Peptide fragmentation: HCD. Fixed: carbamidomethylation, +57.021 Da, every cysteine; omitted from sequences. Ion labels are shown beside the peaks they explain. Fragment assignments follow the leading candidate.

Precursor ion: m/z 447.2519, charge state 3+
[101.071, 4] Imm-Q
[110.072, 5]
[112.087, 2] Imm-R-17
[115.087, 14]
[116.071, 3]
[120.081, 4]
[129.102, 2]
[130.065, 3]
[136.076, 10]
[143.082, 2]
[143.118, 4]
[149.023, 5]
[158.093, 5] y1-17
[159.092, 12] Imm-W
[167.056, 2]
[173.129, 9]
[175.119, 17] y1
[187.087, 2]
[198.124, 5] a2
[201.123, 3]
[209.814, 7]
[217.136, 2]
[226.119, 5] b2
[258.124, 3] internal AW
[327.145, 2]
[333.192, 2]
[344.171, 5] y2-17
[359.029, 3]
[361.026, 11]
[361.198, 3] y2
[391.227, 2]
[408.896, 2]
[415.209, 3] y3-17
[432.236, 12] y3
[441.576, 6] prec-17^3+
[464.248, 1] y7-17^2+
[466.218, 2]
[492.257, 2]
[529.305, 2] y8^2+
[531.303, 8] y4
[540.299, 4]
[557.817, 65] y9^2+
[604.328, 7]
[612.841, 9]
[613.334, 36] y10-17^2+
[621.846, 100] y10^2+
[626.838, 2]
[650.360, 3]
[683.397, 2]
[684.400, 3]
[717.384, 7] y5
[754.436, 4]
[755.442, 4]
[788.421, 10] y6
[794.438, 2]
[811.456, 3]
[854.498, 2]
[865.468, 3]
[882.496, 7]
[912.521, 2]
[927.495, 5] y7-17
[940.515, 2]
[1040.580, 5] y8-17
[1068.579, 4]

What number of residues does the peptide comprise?
The peptide has 11 residues.

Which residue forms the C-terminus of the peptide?
Arginine (R)

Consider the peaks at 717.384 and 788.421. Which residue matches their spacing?
Observed 71.037, residue mass 71.037, matched to alanine (A).

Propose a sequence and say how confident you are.
PQGIRAWVAWR (prob. 99%)

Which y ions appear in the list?
y1, y2, y3, y4, y5, y6, y8, y9 and y10.